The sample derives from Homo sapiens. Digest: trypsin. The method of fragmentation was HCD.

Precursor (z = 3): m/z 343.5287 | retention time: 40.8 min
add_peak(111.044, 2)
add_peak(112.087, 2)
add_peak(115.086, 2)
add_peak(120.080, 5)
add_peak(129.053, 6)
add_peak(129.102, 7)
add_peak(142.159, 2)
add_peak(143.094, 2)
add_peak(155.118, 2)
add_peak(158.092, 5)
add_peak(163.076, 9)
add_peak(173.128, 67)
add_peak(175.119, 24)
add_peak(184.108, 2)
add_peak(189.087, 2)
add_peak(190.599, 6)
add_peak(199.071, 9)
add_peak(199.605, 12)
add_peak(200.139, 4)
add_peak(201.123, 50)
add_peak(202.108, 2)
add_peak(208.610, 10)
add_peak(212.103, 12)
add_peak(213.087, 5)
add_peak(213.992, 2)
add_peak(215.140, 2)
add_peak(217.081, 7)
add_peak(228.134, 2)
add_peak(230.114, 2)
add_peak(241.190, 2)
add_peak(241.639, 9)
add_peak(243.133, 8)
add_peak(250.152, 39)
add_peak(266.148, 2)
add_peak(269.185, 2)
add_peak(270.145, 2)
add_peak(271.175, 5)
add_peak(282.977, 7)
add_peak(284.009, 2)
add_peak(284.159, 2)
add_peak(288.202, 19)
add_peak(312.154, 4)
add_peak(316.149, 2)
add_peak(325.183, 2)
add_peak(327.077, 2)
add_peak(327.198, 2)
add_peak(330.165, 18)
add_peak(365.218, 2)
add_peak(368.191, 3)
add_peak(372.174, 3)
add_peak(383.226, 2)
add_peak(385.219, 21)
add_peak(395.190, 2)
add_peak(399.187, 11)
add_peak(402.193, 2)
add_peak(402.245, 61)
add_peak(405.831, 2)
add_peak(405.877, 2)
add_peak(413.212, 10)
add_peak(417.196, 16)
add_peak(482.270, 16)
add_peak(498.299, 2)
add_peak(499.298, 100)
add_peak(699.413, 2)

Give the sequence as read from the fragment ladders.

Given a precursor m/z of 343.5287 and a charge of 3+, the neutral mass equals 1027.564 Da.

For the y series, read from the C-terminus and start from water plus a proton (19.018):
y1 175.119: +156.101 = R
y2 288.202: +113.083 = L/I
y3 402.245: +114.043 = N
y4 499.298: +97.053 = P
y6 699.413: +200.115 = maybe L/I + S, or T + V; order not shown
From the last y ion to the whole peptide (MH+): 329.16 = a gap of unknown composition

b series, N-terminal residue first, counted from a proton (1.007):
b2 201.123: +200.116 = maybe L/I + S, or T + V; order not shown
b3 330.165: +129.042 = E
b4 417.196: +87.031 = S

The complement of y 499.298 lies 113.08 from b 417.196: L/I

From these steps alone: <gap 200.116>ESLPNLR. Read L as L or I.

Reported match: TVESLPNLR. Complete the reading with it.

Gap 200.116 -> TV (200.116)
The whole peptide comes to 1027.566 Da, against 1027.564 measured.

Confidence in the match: very strong
Annotation:
499.298	y4
173.128	a2
402.245	y3
201.123	b2
250.152	y4++
175.119	y1
385.219	y3-NH3
288.202	y2
330.165	b3
482.270	y4-NH3
417.196	b4
212.103	int(PN)
399.187	b4-H2O
199.071	int(ES-H2O)
241.639	y4-NH3++
217.081	int(ES)
271.175	y2-NH3
158.092	y1-NH3
312.154	b3-H2O
200.139	int(NL-CO)
325.183	int(LPN)
189.087	int(ES-CO)
112.087	imm. R-NH3
228.134	int(NL)
699.413	y6
316.149	int(VES)
184.108	int(PN-CO)